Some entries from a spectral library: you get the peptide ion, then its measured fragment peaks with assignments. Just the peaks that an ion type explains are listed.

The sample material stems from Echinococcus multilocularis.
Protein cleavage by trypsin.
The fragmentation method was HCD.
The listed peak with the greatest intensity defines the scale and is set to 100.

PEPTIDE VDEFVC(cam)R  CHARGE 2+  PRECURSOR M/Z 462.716
mz=72.082 | I=100 | ann=imm(V)
mz=84.045 | I=6 | ann=imm(E-H2O)
mz=88.040 | I=4 | ann=imm(D)
mz=102.055 | I=10 | ann=imm(E)
mz=112.087 | I=3 | ann=imm(R-NH3)
mz=120.081 | I=12 | ann=imm(F)
mz=133.043 | I=3 | ann=imm(C(cam))
mz=158.092 | I=5 | ann=y1-NH3
mz=175.119 | I=24 | ann=y1
mz=187.108 | I=18 | ann=a2
mz=215.103 | I=22 | ann=b2
mz=245.077 | I=7 | ann=int(DE)
mz=318.123 | I=10 | ann=y2-NH3
mz=335.149 | I=12 | ann=y2
mz=434.219 | I=15 | ann=y3
mz=581.285 | I=18 | ann=y4
mz=692.315 | I=4 | ann=y5-H2O
mz=710.329 | I=21 | ann=y5
mz=825.356 | I=14 | ann=y6
Match probability: 99%

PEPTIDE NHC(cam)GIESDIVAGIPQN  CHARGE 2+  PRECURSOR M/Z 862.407
mz=171.113 | I=2 | ann=int(GI)
mz=198.124 | I=12 | ann=int(PQ-CO)
mz=226.119 | I=75 | ann=int(PQ)
mz=228.135 | I=5 | ann=int(VAG)
mz=235.082 | I=2 | ann=b2-NH3
mz=243.109 | I=10 | ann=y2-H2O
mz=244.092 | I=8 | ann=y2-NH3
mz=252.109 | I=7 | ann=b2
mz=261.120 | I=11 | ann=y2
mz=340.160 | I=3 | ann=y3-H2O
mz=341.146 | I=20 | ann=y3-NH3
mz=341.217 | I=8 | ann=int(IVAG)
mz=358.172 | I=100 | ann=y3
mz=412.139 | I=4 | ann=b3
mz=469.160 | I=3 | ann=b4
mz=471.256 | I=3 | ann=y4
mz=554.248 | I=2 | ann=b10-H2O++
mz=582.241 | I=7 | ann=b5
mz=711.284 | I=6 | ann=b6
mz=896.320 | I=4 | ann=b8-NH3
mz=913.345 | I=15 | ann=b8
mz=998.431 | I=3 | ann=a9
mz=1009.407 | I=4 | ann=b9-NH3
mz=1026.427 | I=13 | ann=b9
mz=1097.498 | I=3 | ann=a10
mz=1108.471 | I=2 | ann=b10-NH3
mz=1125.497 | I=8 | ann=b10
mz=1179.520 | I=2 | ann=b11-NH3
mz=1196.539 | I=5 | ann=b11
mz=1236.531 | I=3 | ann=b12-NH3
mz=1253.560 | I=12 | ann=b12
mz=1338.638 | I=4 | ann=a13
mz=1366.633 | I=9 | ann=b13
Match probability: 99%

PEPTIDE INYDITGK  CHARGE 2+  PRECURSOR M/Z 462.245
mz=74.061 | I=2 | ann=imm(T)
mz=84.081 | I=9 | ann=imm(K-NH3)
mz=86.097 | I=100 | ann=imm(L/I)
mz=87.056 | I=5 | ann=imm(N)
mz=88.040 | I=1 | ann=imm(D)
mz=129.102 | I=10 | ann=y1-H2O
mz=130.086 | I=3 | ann=y1-NH3
mz=131.081 | I=2 | ann=int(TG-CO)
mz=136.076 | I=5 | ann=imm(Y)
mz=147.113 | I=8 | ann=y1
mz=159.076 | I=2 | ann=int(TG)
mz=186.123 | I=2 | ann=y2-H2O
mz=200.138 | I=3 | ann=a2
mz=201.122 | I=3 | ann=y4-NH3++
mz=204.134 | I=8 | ann=y2
mz=211.107 | I=4 | ann=b2-NH3
mz=215.139 | I=11 | ann=int(IT)
mz=228.134 | I=4 | ann=b2
mz=250.118 | I=2 | ann=int(NY-CO)
mz=278.113 | I=4 | ann=int(NY)
mz=305.182 | I=13 | ann=y3
mz=374.170 | I=2 | ann=b3-NH3
mz=393.139 | I=2 | ann=int(NYD)
mz=418.263 | I=5 | ann=y4
mz=489.198 | I=1 | ann=b4-NH3
mz=533.293 | I=3 | ann=y5
mz=696.357 | I=5 | ann=y6
Match probability: 99%